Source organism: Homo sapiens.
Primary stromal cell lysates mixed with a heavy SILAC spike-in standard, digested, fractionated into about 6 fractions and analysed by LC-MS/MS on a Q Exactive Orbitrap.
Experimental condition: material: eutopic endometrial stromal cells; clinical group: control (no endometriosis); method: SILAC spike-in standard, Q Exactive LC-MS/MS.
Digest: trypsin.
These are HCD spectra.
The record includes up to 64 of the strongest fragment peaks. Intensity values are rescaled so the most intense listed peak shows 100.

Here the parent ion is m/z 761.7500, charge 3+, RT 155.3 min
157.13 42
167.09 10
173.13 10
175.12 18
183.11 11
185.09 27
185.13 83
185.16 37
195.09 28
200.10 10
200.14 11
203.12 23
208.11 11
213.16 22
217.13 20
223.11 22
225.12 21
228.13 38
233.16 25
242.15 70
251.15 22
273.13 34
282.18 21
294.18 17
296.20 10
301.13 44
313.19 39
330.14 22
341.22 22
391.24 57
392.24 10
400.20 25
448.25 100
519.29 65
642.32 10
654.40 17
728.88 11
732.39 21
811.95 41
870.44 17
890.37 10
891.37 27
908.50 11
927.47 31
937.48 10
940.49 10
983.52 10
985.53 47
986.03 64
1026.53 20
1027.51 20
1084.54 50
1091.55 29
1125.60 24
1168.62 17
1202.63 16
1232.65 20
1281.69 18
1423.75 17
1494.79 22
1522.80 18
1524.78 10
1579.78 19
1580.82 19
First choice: IAQPSYPPARPASTLNVAGPFK isolated at M+1
Estimated confidence: 90%
Elemental formula: C105H164N28O29; Calculated monoisotopic mass: 2281.2219 Da; Bond coverage: 7 of 21; Species: Homo sapiens; Order not shown by the fragments: I1-A2, P4-Y6, P7-V17, F21-K22
Assigned peaks:
157.13 42 a(2)
167.09 10 unassigned
173.13 10 unassigned
175.12 18 unassigned
183.11 11 unassigned
185.09 27 unassigned
185.13 83 b(2)
185.16 37 unassigned
195.09 28 unassigned
200.10 10 unassigned
200.14 11 unassigned
203.12 23 unassigned
208.11 11 unassigned
213.16 22 unassigned
217.13 20 unassigned
223.11 22 unassigned
225.12 21 unassigned
228.13 38 internal VAG
233.16 25 unassigned
242.15 70 unassigned
251.15 22 unassigned
273.13 34 unassigned
282.18 21 unassigned
294.18 17 y(2)
296.20 10 unassigned
301.13 44 unassigned
313.19 39 b(3)
330.14 22 unassigned
341.22 22 unassigned
391.24 57 y(3)
392.24 10 unassigned
400.20 25 unassigned
448.25 100 y(4)
519.29 65 y(5)
642.32 10 b(6)-H2O
654.40 17 unassigned
728.88 11 unassigned
732.39 21 unassigned
811.95 41 y(16) 2+
870.44 17 unassigned
890.37 10 unassigned
891.37 27 unassigned
908.50 11 unassigned
927.47 31 unassigned
937.48 10 unassigned
940.49 10 unassigned
983.52 10 unassigned
985.53 47 y(19) 2+
986.03 64 b(20)-H2O 2+
1026.53 20 unassigned
1027.51 20 unassigned
1084.54 50 unassigned
1091.55 29 unassigned
1125.60 24 unassigned
1168.62 17 unassigned
1202.63 16 unassigned
1232.65 20 b(12)-NH3
1281.69 18 unassigned
1423.75 17 unassigned
1494.79 22 unassigned
1522.80 18 unassigned
1524.78 10 unassigned
1579.78 19 unassigned
1580.82 19 unassigned